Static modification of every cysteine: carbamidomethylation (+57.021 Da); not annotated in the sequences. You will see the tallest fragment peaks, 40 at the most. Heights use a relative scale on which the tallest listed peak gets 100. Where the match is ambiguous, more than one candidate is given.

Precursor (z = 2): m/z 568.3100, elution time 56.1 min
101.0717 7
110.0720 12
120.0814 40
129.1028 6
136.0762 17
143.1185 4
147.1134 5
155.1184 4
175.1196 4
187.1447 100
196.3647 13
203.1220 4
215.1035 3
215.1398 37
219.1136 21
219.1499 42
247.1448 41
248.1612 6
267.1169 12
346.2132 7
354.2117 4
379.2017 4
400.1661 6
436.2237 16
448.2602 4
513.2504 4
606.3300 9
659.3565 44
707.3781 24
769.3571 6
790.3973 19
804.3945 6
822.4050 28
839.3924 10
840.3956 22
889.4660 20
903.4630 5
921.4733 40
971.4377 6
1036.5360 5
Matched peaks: 187.1447 = a2; 921.4733 = y9; 215.1398 = b2; 822.4050 = y8; 707.3781 = y7; 436.2237 = y4; 606.3300 = y6; 248.1612 = y2; 804.3945 = y8-H2O; 129.1028 = y1-H2O; 903.4630 = y9-H2O; 147.1134 = y1; 379.2017 = y3; 215.1035 = internal-VD
Rank 1: TLVDTGIGMTK (low) or TIVDTGIGMTK (low)

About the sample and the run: Origin (species): Homo sapiens. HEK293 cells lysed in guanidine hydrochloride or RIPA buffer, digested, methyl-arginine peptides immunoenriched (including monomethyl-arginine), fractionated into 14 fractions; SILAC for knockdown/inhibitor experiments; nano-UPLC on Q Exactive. Sample conditions: strain: HEK293; material: cells; fraction: 13. Dissociation method: HCD.